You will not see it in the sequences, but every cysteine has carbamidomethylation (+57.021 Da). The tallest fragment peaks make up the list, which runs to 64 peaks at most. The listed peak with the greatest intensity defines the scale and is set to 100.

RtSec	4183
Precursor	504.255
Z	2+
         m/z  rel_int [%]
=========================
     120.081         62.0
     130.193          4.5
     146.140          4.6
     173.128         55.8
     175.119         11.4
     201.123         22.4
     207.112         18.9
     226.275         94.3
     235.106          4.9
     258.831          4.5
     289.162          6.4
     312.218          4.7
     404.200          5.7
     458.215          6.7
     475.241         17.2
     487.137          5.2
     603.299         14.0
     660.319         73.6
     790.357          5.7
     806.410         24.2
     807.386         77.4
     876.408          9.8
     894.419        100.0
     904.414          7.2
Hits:
- ISFGQWNR	99%
Modifications: none; Monoisotopic mass: 1006.4985 Da; Backbone bonds with an ion: 7 of 7; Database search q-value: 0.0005; Residues whose order the peaks leave open: none
Fragment assignments: 894.419 is y7 | 807.386 is y6 | 660.319 is y5 | 120.081 is imm F | 173.128 is a2 | 201.123 is b2 | 207.112 is internal SF-CO | 475.241 is y3 | 603.299 is y4 | 175.119 is y1 | 876.408 is y7-H2O | 458.215 is y3-NH3 | 289.162 is y2 | 790.357 is y6-NH3 | 404.200 is y6^2 | 235.106 is internal SF

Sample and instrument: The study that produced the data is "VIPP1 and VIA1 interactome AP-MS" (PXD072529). Species in the dataset: Synechocystis sp. PCC 6803 and Chlamydomonas reinhardtii. The study identifies interaction partners of the chloroplast protein VIA1 and the thylakoid remodelling factor VIPP1, using FLAG and anti-VIPP1 co-immunoprecipitation with mass spectrometry in Chlamydomonas reinhardtii under standard and high light, in wild type and via1 backgrounds, with bead-only or untagged controls. A FLAG IP of a tagged VIA1 ortholog in Synechocystis sp. PCC 6803 tests conservation. Experimental condition: extract: co-immunoprecipitation eluate, in-gel trypsin digest. Proteins were digested with trypsin. Fragmented using HCD.